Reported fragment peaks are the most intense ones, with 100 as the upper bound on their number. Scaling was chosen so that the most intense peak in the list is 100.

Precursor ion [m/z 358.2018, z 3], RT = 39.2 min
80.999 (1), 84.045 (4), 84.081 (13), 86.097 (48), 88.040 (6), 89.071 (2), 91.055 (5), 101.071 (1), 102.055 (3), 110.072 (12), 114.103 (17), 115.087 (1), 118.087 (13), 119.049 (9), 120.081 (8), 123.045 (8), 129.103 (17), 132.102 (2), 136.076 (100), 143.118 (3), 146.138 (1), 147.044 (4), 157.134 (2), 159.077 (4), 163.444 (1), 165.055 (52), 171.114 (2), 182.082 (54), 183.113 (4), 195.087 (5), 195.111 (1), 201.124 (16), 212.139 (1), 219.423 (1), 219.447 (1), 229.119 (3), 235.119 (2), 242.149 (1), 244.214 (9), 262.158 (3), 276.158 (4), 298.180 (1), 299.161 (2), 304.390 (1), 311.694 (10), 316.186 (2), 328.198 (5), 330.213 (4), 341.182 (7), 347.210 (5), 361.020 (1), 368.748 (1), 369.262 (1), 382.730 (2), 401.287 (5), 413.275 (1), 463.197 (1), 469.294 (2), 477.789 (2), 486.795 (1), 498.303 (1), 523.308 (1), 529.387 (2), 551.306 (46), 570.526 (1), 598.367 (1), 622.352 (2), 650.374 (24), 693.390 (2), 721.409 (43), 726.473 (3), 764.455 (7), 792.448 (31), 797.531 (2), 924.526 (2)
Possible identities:
1) SLRGHVAAVY (near certain)
Modified residues: none
Matched intensity: 60%
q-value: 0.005
Protein match: Notchless protein homolog 1 (NLE1, Q9NVX2)
Measured neutral mass: 1071.584 Da
Annotation:
imm Y	136.08
y1+	182.08
imm L/I	86.10
b5+	551.31
b7+	721.41
b8+	792.45
b6+	650.37
b2+	201.12
imm H	110.07
a8+	764.46
internal GH	195.09
b2-H2O+	183.11
b5++	276.16
internal VA-CO	143.12
internal VA	171.11
a5+	523.31
internal VAA	242.15

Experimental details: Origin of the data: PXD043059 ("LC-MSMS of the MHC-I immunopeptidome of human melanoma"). Species of origin: Homo sapiens. Sample conditions: extract: MHC class I immunoprecipitated peptides. Digestion: none; peptides measured without protease treatment. These spectra were measured on orbitrap.